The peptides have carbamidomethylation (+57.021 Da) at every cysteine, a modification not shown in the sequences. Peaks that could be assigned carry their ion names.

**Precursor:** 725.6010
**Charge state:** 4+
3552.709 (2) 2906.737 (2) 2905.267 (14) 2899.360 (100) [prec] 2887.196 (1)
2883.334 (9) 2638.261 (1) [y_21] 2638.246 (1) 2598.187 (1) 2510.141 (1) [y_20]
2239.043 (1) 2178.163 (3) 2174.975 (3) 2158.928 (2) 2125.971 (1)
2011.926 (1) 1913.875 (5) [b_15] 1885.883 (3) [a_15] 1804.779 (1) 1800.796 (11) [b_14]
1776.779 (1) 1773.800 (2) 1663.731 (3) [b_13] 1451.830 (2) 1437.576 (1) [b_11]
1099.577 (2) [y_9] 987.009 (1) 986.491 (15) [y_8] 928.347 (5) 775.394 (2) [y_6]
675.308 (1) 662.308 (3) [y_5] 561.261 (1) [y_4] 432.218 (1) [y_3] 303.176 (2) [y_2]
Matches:
* FNKEQQNAFYEILHLPNLTEEQR and a potassium ion in place of a proton (+37.956 Da), position not fixed by the fragments (prob. 0.90)
Precursor neutral mass: 2898.375 Da

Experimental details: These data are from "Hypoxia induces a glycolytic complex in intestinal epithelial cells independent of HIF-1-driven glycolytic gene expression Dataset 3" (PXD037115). Material from Homo sapiens was analysed. The study asks how hypoxia promotes glycolysis beyond HIF-1-driven transcription of glycolytic enzymes. Rate-limiting glycolytic enzymes were immunoprecipitated from Caco-2 intestinal epithelial cells kept in normoxia or hypoxia (1% O2), and their interactomes were analysed by mass spectrometry. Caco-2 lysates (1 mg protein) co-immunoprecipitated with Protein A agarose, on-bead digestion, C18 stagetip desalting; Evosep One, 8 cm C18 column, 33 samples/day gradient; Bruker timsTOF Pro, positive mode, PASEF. Recorded for this sample: strain: Caco-2; material: cells. Protein digestion was performed with trypsin. Fragments with a clear isotope pattern were recalculated as singly charged ions.